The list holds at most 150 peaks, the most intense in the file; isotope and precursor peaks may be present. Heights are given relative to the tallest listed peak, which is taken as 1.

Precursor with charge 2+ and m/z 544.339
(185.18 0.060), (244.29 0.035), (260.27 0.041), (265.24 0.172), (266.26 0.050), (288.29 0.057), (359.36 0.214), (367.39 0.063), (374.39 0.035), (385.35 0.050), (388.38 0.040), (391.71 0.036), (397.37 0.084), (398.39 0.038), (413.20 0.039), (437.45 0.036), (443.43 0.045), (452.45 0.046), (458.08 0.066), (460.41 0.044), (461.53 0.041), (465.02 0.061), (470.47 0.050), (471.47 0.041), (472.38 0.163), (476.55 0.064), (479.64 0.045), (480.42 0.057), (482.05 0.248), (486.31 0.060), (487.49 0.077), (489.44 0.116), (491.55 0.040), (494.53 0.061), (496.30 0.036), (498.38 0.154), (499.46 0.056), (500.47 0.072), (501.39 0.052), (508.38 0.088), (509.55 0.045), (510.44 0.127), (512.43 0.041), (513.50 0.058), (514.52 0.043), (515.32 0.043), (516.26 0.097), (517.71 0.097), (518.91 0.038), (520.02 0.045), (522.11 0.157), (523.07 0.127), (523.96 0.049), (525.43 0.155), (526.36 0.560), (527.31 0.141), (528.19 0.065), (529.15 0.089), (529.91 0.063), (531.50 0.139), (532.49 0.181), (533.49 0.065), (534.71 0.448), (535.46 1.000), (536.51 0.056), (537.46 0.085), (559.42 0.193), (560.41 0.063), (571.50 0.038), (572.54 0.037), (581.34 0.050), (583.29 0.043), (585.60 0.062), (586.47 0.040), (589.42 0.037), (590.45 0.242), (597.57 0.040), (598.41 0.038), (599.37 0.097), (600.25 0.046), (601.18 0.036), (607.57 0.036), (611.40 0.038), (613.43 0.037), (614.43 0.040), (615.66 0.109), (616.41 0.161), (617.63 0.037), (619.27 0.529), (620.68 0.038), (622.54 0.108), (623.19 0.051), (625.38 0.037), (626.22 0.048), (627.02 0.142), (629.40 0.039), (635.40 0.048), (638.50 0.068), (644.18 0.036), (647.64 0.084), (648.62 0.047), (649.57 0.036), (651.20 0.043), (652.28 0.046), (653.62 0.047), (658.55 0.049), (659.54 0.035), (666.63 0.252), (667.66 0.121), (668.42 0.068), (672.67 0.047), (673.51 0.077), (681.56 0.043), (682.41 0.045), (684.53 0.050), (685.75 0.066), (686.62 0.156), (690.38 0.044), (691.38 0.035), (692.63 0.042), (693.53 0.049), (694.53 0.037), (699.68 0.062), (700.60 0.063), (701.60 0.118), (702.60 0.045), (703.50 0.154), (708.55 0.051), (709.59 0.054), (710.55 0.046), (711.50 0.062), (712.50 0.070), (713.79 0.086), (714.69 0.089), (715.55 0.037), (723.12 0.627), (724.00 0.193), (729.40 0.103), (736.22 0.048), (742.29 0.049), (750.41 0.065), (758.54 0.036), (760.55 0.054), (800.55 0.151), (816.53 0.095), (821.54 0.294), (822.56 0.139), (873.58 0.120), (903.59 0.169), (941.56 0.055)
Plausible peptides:
  ALSLITTQLK, probability 99%
Calculated mass: 1086.6649 Da
Intensity explained: 18%
Cleavages seen: 8 of 9
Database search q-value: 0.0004
Measured neutral mass: 1086.663 Da
Order not fixed by the main ion series: A1-L2
Annotation: 185.18: b2+, 260.27: y2+, 385.35: b4+, 388.38: y3+, 472.38: y4-NH3+, 489.44: y4+, 498.38: b5+, 499.46: b5+ 13C, 535.46: precursor-H2O++, 590.45: y5+, 599.37: b6+, 600.25: b6+ 13C, 703.50: y6+, 816.53: y7+, 903.59: y8+, 941.56: b9+

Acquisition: The biological material was derived from Magallana gigas. Sample conditions: material: gill mitochondria; extract: phosphoprotein-enriched mitochondrial proteins. Digestion protease: trypsin. The fragment scans are low resolution (about ±0.5 m/z).